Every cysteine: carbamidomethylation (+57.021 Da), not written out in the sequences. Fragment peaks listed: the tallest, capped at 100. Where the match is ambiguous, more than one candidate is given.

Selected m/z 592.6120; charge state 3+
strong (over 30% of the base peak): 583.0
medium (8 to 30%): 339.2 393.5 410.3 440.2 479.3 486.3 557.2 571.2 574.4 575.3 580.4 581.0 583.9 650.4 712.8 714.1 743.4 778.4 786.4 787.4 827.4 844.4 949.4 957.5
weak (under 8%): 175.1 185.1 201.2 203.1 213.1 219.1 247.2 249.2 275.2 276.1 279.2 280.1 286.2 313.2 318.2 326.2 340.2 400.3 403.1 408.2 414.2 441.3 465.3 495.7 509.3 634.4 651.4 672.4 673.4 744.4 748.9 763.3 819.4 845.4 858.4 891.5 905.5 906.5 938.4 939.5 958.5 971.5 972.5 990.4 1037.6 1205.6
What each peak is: 279.2 y(2) +QK(+4), 408.2 y(3) +E, 571.2 y(4) +Y, 286.2 y(4) 2+, 786.4 y(6) +SQ, 949.4 y(7) +Y, 203.1 b(2) +AM, 486.3 b(5) +GPE, 714.1 b(7) +NN, 827.4 b(8) +L, 414.2 b(8) 2+, 990.4 b(9) +Y, 495.7 b(9) 2+, 1205.6 b(11) +SQ, 778.4 y(13)-H2O 2+, 339.2 b(4)-H2O, 583.0 b(6)-NH3, 844.4 y(14)-NH3 2+ or y(14)-H2O 2+, 583.9 b(6)-NH3 iso1
Suggested sequence: AMGPENNLYSQYEQK(+4)
Conf.: 0.99
Close rivals: none in contention
Modifications: a SILAC label on K15
Elemental formula: C76H110[2H]4N20O27S
Calculated mass: 1774.8134 Da
Protein match: Interferon-induced GTP-binding protein Mx2 (MX2, P20592)
Organism: Homo sapiens
Residues the ladder does not order: A1-M2, G3-E5, S10-Q11, Q14-K15

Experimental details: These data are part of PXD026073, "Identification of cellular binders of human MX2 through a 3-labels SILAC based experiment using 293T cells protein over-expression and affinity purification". Material from Homo sapiens was analysed. SILAC-labelled 293T cells transfected with tagged constructs; streptavidin affinity purification; pooled samples on SDS-PAGE, in-gel trypsin digestion; nanoLC C18 reversed phase, Orbitrap Velos Pro, data-dependent Top20 CID. Experimental condition: strain: 293T; material: cell lysate; extract: streptavidin affinity purification. Proteins were subjected to digestion with trypsin. Run on LTQ Orbitrap Velos. Expect fragment mass errors of up to 0.5 m/z.